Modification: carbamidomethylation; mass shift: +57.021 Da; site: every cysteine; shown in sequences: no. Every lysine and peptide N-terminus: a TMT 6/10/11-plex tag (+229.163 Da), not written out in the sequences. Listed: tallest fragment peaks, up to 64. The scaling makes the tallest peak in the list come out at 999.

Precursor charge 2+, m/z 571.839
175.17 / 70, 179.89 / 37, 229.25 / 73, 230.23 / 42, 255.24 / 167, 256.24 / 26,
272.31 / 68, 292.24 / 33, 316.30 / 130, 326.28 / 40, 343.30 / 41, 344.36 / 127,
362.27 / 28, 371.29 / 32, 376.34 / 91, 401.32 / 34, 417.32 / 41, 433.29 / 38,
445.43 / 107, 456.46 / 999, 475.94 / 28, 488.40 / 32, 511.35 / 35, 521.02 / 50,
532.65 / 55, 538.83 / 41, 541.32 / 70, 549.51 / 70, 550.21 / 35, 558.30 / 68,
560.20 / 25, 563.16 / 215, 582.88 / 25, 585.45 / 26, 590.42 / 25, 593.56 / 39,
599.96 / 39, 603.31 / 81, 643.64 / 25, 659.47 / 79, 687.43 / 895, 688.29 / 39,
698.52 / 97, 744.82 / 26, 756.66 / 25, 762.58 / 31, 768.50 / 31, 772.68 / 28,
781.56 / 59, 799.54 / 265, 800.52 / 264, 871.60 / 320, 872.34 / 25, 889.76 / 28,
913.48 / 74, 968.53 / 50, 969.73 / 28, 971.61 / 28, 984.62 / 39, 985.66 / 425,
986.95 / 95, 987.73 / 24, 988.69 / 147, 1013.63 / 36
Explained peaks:
m/z 175.17: y1 +R
m/z 272.31: y2 +P
m/z 343.30: y3 +A
m/z 456.46: y4 +I
m/z 585.45: y5 +E
m/z 698.52: y6 +I
m/z 799.54: y7 +T
m/z 344.36: b1 +N
m/z 445.43: b2 +T
m/z 687.43: b4 +IE
m/z 871.60: b6 +IA
m/z 255.24: y2-NH3
m/z 326.28: y3-NH3
m/z 781.56: y7-H2O
m/z 541.32: b3-NH3
m/z 316.30: a1
m/z 417.32: a2
m/z 659.47: a4
m/z 563.16: precursor-H2O²⁺
m/z 688.29: b4 isotope
Sequence: NTIEIAPR, 0.99
Molecular formula: C47[13C]4H88N13[15N]O15 | Monoisotopic mass: 1141.6658 Da | Intensity explained: 61% | Protein match: Large ribosomal subunit protein bL21m (Mrpl21, Q9D1N9) | Position in protein: 200-207 | Measured neutral mass: 1141.663 Da

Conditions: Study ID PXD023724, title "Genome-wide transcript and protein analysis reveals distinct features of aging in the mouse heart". Sample species: Mus musculus. Experimental condition: strain: Diversity Outbred; material: heart; mixed in run: 10 mice of ages 6, 12 and 18 months, both sexes. The protein sample was treated with trypsin for digestion. Precursors were fragmented using CID; instrument: Orbitrap Fusion. Low-resolution MS/MS; allow 0.5 m/z on fragment masses.